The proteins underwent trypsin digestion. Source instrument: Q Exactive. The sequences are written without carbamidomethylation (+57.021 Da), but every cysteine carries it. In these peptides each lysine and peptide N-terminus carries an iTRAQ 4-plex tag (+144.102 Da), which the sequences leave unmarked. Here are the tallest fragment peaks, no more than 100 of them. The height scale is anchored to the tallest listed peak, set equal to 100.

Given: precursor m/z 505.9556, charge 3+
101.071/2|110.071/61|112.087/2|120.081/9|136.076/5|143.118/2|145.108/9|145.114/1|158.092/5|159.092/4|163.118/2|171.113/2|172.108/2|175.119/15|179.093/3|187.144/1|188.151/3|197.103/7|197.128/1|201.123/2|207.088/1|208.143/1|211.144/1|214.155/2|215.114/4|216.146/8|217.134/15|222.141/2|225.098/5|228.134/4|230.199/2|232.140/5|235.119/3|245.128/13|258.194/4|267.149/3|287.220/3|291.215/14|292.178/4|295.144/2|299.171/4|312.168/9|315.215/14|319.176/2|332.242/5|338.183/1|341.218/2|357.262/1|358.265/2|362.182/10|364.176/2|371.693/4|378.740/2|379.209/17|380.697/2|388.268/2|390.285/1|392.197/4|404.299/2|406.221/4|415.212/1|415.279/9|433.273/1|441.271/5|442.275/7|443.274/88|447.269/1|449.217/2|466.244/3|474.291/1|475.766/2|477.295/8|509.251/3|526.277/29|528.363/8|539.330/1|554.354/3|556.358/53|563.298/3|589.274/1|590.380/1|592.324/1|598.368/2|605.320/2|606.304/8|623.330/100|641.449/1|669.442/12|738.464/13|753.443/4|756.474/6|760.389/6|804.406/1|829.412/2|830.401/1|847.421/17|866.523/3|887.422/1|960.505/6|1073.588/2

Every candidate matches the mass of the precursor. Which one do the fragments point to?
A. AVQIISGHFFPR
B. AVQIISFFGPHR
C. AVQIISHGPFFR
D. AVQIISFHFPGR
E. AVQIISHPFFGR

Answer: E (AVQIISHPFFGR). In terms of matched b and y ions, the counts are 12 for A, 13 for B, 15 for C, 13 for D and 18 for E.

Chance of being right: 99%
Interpreted peaks: y_5 (623.33); b_3 (443.27); immonium H (110.07); b_4 (556.36); y_4 (526.28); y_7 (847.42); y_3 (379.21); int. PF-CO (217.13); y_1 (175.12); b_2 (315.22); b_6-H2O (738.46); int. PF (245.13); b_5 (669.44); y_3-NH3 (362.18); whole tag (145.11); y_5++ (312.17); a_3 (415.28); immonium F (120.08); y_5-NH3 (606.30); b_1 (216.15); a_4 (528.36); int. SH-CO (197.10); y_6 (760.39); y_8 (960.51); b_6 (756.47); int. SH (225.10); y_1-NH3 (158.09); y_2 (232.14); int. PFF (392.20); y_2-NH3 (215.11); int. VQ (228.13); a_2 (287.22); y_4-NH3 (509.25); a_1 (188.15); int. FF-CO (267.15); int. HP (235.12); y_9 (1073.59); int. PFFG (449.22); y_6++ (380.70); int. FF (295.14); int. IS (201.12); immonium R-NH3 (112.09); y_7-H2O (829.41); immonium Q (101.07); int. VQI (341.22); int. SH-H2O (207.09); a_5 (641.45); y_10-H2O++ (592.32); y_7-NH3 (830.40); b_7++ (447.27); b_4-NH3 (539.33); y_7-H2O++ (415.21); int. ISH (338.18)